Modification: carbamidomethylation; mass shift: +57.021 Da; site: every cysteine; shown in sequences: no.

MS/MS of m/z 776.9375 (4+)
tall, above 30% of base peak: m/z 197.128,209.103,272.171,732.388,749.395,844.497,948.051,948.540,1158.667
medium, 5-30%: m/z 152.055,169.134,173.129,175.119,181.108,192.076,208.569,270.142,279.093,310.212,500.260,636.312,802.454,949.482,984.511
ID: AHDAQLIAYVKPVLEAAGVADKFQILAPR
Posterior probability: 0.90
Alternatives: nothing close
Explained intensity: 55%
Backbone bonds with an ion: 8 of 28
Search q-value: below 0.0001
Precursor neutral mass: 3103.721 Da
Peak labels: 175.119 (y1 +R), 272.171 (y2 +P), 844.497 (y7), 1158.667 (y10 +ADK), 948.051 (y18++), 209.103 (b2 +AH), 636.312 (b6), 749.395 (b7 +I), 181.108 (a2), 169.134 (PV-CO internal), 197.128 (PV internal), 310.212 (PVL internal)

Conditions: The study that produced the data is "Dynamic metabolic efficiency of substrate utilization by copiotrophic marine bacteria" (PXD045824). Species in the dataset: Alteromonas macleodii and Ruegeria pomeroyi DSS-3. For digestion, trypsin was used. The mass spectrometer used for acquisition was Orbitrap Fusion.